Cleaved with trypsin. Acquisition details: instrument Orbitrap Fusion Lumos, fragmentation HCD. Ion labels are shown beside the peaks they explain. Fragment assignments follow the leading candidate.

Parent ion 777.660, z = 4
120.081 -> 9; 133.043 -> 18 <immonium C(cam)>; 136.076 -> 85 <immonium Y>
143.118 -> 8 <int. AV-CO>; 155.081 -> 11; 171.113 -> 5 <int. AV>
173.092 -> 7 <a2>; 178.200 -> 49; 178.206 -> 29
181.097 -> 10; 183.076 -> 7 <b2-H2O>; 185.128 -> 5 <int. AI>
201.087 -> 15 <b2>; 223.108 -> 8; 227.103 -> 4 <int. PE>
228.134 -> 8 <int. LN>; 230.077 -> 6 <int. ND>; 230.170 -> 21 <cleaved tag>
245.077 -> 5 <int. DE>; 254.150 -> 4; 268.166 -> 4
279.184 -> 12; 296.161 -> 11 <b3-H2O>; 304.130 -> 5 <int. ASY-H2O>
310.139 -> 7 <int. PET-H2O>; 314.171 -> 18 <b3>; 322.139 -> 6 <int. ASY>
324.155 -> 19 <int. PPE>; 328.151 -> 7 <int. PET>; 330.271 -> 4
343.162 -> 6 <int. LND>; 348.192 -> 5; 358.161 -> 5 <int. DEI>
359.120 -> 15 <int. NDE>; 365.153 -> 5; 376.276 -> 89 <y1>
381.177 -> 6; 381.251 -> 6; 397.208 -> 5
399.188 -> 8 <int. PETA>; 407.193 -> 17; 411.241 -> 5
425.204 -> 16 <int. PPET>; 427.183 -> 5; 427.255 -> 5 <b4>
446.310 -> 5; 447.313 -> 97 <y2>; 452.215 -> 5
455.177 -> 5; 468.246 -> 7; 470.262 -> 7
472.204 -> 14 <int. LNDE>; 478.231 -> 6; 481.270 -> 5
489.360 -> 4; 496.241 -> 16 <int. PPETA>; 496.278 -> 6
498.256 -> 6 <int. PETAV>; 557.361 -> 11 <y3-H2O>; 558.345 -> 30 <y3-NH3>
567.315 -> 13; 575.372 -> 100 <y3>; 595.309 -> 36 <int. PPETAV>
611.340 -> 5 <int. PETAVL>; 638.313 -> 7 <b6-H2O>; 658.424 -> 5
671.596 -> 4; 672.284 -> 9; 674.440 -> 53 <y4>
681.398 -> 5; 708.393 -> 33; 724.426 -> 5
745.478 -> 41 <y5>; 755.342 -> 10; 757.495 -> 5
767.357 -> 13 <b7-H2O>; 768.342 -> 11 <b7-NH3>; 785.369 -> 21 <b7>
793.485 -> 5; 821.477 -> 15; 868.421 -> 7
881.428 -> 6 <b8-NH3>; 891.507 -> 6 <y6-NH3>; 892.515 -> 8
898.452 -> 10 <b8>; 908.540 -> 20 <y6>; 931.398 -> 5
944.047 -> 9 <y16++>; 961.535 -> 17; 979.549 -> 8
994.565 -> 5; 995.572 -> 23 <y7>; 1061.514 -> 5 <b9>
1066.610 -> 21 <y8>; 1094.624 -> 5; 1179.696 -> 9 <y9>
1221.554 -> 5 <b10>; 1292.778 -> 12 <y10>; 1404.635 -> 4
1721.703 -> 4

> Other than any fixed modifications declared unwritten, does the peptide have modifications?
Yes, the peptide has carbamidomethylation on C10 and a TMT 6/10/11-plex tag on K26.

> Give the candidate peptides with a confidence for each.
EAILNDEIYC(cam)PPETAVLLASYAVQAK(tmt) [99%]

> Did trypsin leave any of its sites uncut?
No.

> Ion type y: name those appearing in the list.
y1, y2, y3, y4, y5, y6, y7, y8, y9, y10 and y16.

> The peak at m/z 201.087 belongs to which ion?
For m/z 201.087, the assignment is b2: the first 2 residues (EA), charge 1+.